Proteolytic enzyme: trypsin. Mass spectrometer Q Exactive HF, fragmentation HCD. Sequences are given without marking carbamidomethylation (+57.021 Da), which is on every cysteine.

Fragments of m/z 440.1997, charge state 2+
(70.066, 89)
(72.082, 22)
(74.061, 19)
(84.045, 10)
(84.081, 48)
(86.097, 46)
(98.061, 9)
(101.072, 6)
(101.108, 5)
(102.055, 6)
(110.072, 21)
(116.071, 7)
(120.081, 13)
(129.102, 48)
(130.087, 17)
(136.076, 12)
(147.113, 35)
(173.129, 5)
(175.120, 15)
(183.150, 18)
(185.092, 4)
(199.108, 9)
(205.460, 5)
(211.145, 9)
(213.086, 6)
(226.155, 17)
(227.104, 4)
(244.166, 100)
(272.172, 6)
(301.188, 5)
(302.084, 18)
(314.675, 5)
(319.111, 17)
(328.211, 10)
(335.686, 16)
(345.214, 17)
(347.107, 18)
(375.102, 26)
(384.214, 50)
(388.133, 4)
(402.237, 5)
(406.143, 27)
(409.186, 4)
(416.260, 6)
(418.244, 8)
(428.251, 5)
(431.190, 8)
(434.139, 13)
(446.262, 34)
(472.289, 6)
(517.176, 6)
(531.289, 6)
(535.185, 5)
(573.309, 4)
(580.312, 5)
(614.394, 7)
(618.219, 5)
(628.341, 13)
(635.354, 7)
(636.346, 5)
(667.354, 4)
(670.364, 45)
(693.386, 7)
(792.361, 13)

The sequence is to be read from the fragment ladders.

Precursor (2+) at m/z 440.1997: neutral mass 878.385 Da.

y ions in order from the C-terminus, measured from water plus a proton (19.018):
y1 147.113: +128.095 = K
y2 244.166: +97.053 = P
y3 345.214: +101.048 = T
What is left from the last y ion to MH+: 534.18 = an unassigned stretch

The b ladder begins at 1.007 (a proton) and is read from the N-terminus:
b 319.111: +318.104 = an unassigned stretch
b 406.143: +87.032 = S
b 535.185: +129.042 = E
How far from the last b ion to MH+ minus water? 326.20 = an unassigned stretch

Result: (318.104 Da)SETPK, incomplete where a mass is shown.

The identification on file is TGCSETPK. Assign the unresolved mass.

318.104 Da is TGC(cam), whose residues add up to 318.100.
Whole peptide: calculated 878.380 Da, measured 878.385.

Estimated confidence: very strong, 99%
Fragment annotation: 147.113 is y1 | 244.166 is y2 | 345.214 is y3 | 319.111 is b3 | 406.143 is b4 | 535.185 is b5 | 129.102 is y1-H2O | 130.087 is y1-NH3 | 226.155 is y2-H2O | 388.133 is b4-H2O | 517.176 is b5-H2O | 618.219 is b6-H2O | 74.061 is a1 | 431.190 is prec-H2O²⁺ | 434.139 is internal-GCSE | 70.066 is imm(P) | 84.045 is imm(E-H2O) | 84.081 is imm(K-NH3) | 101.108 is imm(K) | 102.055 is imm(E)